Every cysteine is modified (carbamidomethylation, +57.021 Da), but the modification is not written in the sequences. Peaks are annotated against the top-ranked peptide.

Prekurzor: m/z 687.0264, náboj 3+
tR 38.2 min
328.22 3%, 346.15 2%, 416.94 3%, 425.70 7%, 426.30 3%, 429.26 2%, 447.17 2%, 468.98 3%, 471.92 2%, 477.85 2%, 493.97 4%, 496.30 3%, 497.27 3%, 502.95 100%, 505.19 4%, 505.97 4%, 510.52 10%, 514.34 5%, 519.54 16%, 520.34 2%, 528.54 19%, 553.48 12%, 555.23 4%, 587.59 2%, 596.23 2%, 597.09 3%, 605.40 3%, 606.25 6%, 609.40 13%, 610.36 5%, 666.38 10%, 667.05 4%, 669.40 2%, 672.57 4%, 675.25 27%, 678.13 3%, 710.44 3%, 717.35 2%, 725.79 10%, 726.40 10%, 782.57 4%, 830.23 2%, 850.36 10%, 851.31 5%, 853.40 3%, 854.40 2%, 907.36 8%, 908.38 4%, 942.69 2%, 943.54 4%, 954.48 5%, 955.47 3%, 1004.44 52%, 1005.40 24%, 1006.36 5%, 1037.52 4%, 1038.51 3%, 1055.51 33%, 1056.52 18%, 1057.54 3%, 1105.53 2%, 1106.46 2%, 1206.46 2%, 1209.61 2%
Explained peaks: 425.70 is y_7(2+); 477.85 is b_9(2+); 496.30 is b_5; 502.95 is y_9(2+); 505.19 is y_4; 519.54 is b_10-H2O(2+); 528.54 is b_10(2+); 553.48 is y_10(2+); 605.40 is b_12(2+); 606.25 is y_5; 609.40 is b_6; 610.36 is b_6 isotope; 725.79 is y_13(2+); 782.57 is y_14(2+); 850.36 is y_7; 851.31 is y_7 isotope; 853.40 is b_8; 854.40 is b_8 isotope; 907.36 is y_8; 908.38 is y_8 isotope; 954.48 is b_9; 955.47 is b_9 isotope; 1004.44 is y_9; 1005.40 is y_9 isotope; 1037.52 is b_10-H2O; 1055.51 is b_10; 1056.52 is b_10 isotope; 1105.53 is y_10; 1106.46 is y_10 isotope; 1206.46 is y_11; 1209.61 is b_12
Proposed peptides:
  PAKAQLPFTTPGPFTTNDR (prob. 99%)
Mods: none | Elemental formula: C93H143N25O28 | Calculated monoisotopic mass: 2058.0534 Da | Mass error: +1.9 ppm | Explained intensity: 73% | Bonds covered: 9 of 18 | Measured neutral mass: 2058.057 Da

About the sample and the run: The sample: run type: standard; material: synthetic tryptic peptide pool. Run on Orbitrap Fusion ETD, fragmented with CID. Expect fragment mass errors of up to 0.5 m/z. These are synthetic peptides, not a digest.